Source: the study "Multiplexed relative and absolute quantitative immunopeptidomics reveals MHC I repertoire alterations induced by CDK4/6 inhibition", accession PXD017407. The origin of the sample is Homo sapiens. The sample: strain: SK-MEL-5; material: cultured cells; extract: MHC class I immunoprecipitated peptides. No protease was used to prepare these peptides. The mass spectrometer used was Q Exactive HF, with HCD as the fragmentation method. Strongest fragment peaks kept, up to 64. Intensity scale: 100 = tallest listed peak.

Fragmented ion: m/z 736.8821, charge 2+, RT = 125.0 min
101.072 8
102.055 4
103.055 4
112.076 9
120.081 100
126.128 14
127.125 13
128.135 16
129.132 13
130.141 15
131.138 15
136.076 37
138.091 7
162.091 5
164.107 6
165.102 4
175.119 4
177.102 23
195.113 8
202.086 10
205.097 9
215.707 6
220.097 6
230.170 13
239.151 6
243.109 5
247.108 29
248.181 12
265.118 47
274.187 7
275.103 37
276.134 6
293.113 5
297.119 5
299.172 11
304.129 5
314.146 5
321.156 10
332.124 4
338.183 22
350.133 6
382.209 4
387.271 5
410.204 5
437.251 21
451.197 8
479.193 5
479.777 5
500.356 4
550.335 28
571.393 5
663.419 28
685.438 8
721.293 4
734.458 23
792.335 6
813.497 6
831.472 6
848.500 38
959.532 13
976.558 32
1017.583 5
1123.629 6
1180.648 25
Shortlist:
* EYGFQNALIVRY (0.99)
PTMs: none | Formula: C69H101N17O19 | Cleavages seen: 9 of 11 | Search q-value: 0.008 | From protein: Albumin (ALB, P02769) | Protein positions: 423-434 | Precursor neutral mass: 1471.750 Da
Annotation:
101.072 8 immonium Q
102.055 4 a1+
103.055 4 unknown
112.076 9 unknown
120.081 100 immonium F
126.128 14 unknown
127.125 13 unknown
128.135 16 unknown
129.132 13 unknown
130.141 15 unknown
131.138 15 unknown
136.076 37 immonium Y
138.091 7 unknown
162.091 5 unknown
164.107 6 unknown
165.102 4 unknown
175.119 4 unknown
177.102 23 int GF-CO
195.113 8 unknown
202.086 10 unknown
205.097 9 int GF
215.707 6 unknown
220.097 6 unknown
230.170 13 unknown
239.151 6 unknown
243.109 5 int QN
247.108 29 unknown
248.181 12 unknown
265.118 47 a2+
274.187 7 unknown
275.103 37 b2-H2O+
276.134 6 int FQ
293.113 5 b2+
297.119 5 unknown
299.172 11 int NAL
304.129 5 unknown
314.146 5 int QNA
321.156 10 y2-NH3+
332.124 4 b3-H2O+
338.183 22 y2+
350.133 6 b3+
382.209 4 unknown
387.271 5 unknown
410.204 5 unknown
437.251 21 y3+
451.197 8 unknown
479.193 5 b4-H2O+
479.777 5 unknown
500.356 4 unknown
550.335 28 y4+
571.393 5 unknown
663.419 28 y5+
685.438 8 unknown
721.293 4 b6-H2O+
734.458 23 y6+
792.335 6 b7-H2O+
813.497 6 unknown
831.472 6 y7-NH3+
848.500 38 y7+
959.532 13 y8-NH3+
976.558 32 y8+
1017.583 5 unknown
1123.629 6 y9+
1180.648 25 y10+